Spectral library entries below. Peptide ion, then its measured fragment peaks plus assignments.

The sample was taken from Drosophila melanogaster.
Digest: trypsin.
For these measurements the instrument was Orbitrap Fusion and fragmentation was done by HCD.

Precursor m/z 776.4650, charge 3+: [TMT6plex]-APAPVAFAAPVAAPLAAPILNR
120.081=48 F immonium
169.097=6 int. PA
169.133=27 int. PV-CO
175.119=6 y1
183.149=10 int. PL-CO
197.128=23 int. PV
211.144=9 int. PL
219.112=8 int. AF
230.170=5 tag ion
268.165=41 int. APV
282.181=11 int. APL
283.678=36
301.207=13 b1
311.207=6
333.212=27
339.202=15 int. APVA
353.218=10 int. AAPL
368.731=40
442.265=17
469.296=37 b3
477.783=13
595.355=8 y5-NH3
612.382=19 y5
637.423=8 a5
665.417=35 b5
683.419=12 y6
736.454=100 b6
754.456=18 y7
867.540=7 y8
883.523=19 b7
954.560=27 b8
964.592=87 y9
997.602=5 a9
1025.596=34 b9
1035.629=19 y10
1106.666=20 y11
1205.734=5 y12
1302.787=34 y13
1303.790=43 y13 isotope
1374.826=5
Probability: 99%

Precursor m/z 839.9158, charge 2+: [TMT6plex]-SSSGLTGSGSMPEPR
175.119=16 y1
212.139=6
227.102=5 int. PE
230.170=34 tag ion
255.145=41 y2-NH3
272.171=100 y2
289.207=8 a1
317.202=16 b1
376.239=6 a2
404.234=10 b2
463.271=6 a3
481.240=10 y4-NH3
491.266=9 b3
498.267=14 y4
548.287=17 b4
633.376=13 a5
661.371=21 b5
762.419=12 b6
773.361=5 y7
819.441=9 b7
830.912=10 precursor-H2O^2+
906.472=7 b8
917.414=11 y9
963.494=8 b9
1018.461=13 y10
1022.531=9 a10
1032.515=8 b10-H2O
1050.526=29 b10
1153.571=8 a11
1163.555=5 b11-H2O
1181.566=17 b11
1188.566=9 y12
1275.598=8 y13
1362.630=11 y14
1379.667=5 a13
1407.661=14 b13
1449.662=10
1520.698=12
1521.699=26
1523.706=31
Probability: 99%

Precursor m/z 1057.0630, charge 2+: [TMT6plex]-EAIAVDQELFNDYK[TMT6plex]
120.081=4 F immonium
173.149=4
176.159=8
186.153=6
188.159=7
230.170=97 tag ion
244.092=5 int. DQ
248.180=5
331.217=25 a1
359.212=65 b1
373.135=7 int. DQE
376.275=43 y1
377.145=4 int. FND
402.254=22 a2
430.249=100 b2
515.338=21 a3
539.338=91 y2
543.333=72 b3
586.375=7 a4
614.370=83 b4
654.365=19 y3
685.443=7 a5
713.438=31 b5
751.381=4 y4-NH3
768.408=25 y4
828.466=60 b6
845.491=5
915.477=27 y5
928.532=4 a7
956.524=18 b7
1028.559=16 y6
1085.566=29 b8
1157.603=9 y7
1198.650=12 b9
1268.634=8 y8-NH3
1285.659=12 y8
1400.687=11 y9
1499.754=5 y10
1570.789=8 y11
1574.786=6 b12
Probability: 99%

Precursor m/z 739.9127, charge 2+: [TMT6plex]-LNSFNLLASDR
120.081=13 F immonium
136.076=9
158.092=6 y1-NH3
173.150=4
175.119=46 y1
176.160=5
188.159=7
230.170=100 tag ion
248.180=14
273.212=6
288.202=5
315.259=15 a1
343.254=24 b1
349.243=7
376.275=36
377.239=4
448.214=5 y4
456.337=6
457.296=10 b2
473.328=8
489.359=5
527.375=14
544.329=10 b3
598.366=5
640.459=6
676.422=25
691.397=11 b4
730.905=6 precursor-H2O^2+
731.401=9 precursor-NH3^2+
805.440=27 b5
848.452=5
890.529=5 a6
918.524=18 b6
1022.527=6 y9
1031.608=9 b7
1136.566=13 y10
1249.650=4
1304.663=4
1320.687=13
1321.689=24
Probability: 99%

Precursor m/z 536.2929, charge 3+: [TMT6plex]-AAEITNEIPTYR
136.076=4 Y immonium
175.119=15 y1
181.097=4 int. PT-H2O
199.108=4 int. PT
216.098=9 int. TN
226.082=8 int. NE-H2O
230.170=7 tag ion
237.123=4
244.093=9 int. NE
268.645=10 y4^2+
299.061=8
301.207=7 b1
321.155=9 y2-NH3
328.114=4
338.182=5 y2
345.140=4 int. TNE
349.207=7
358.213=4
372.244=15 b2
422.203=4 y3-NH3
439.230=12 y3
473.292=11 a3
479.755=5
492.256=5
501.287=100 b3
518.272=8 y4-H2O
519.256=16 y4-NH3
586.376=9 a4
614.371=51 b4
649.367=20 y5
671.392=5
697.408=20 b5-H2O
715.419=24 b5
778.409=10 y6
811.451=4 b6-H2O
829.462=22 b6
892.452=12 y7
930.509=9 a7
941.477=4 b7-NH3
958.504=26 b7
Probability: 99%